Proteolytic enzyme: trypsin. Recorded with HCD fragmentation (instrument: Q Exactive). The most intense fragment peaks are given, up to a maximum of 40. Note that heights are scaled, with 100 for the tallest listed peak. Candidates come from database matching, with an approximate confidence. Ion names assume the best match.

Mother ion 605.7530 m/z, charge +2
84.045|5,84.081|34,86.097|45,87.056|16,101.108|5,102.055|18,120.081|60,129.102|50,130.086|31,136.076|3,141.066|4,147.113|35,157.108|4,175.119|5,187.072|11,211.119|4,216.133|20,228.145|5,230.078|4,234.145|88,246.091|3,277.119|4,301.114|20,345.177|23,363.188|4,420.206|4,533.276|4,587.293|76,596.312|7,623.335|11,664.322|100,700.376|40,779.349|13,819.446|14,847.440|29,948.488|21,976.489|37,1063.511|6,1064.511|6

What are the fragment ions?
664.322 -> y5; 120.081 -> imm F; 301.114 -> b3; 87.056 -> imm N; 779.349 -> y6; 187.072 -> b2; 175.119 -> y1; 157.108 -> y1-H2O; 420.206 -> y3

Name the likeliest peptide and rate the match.
  ADNMDPFNMR [99%]

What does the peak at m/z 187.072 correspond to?
Identity of m/z 187.072: b2 - the first 2 residues (AD), charge 1+.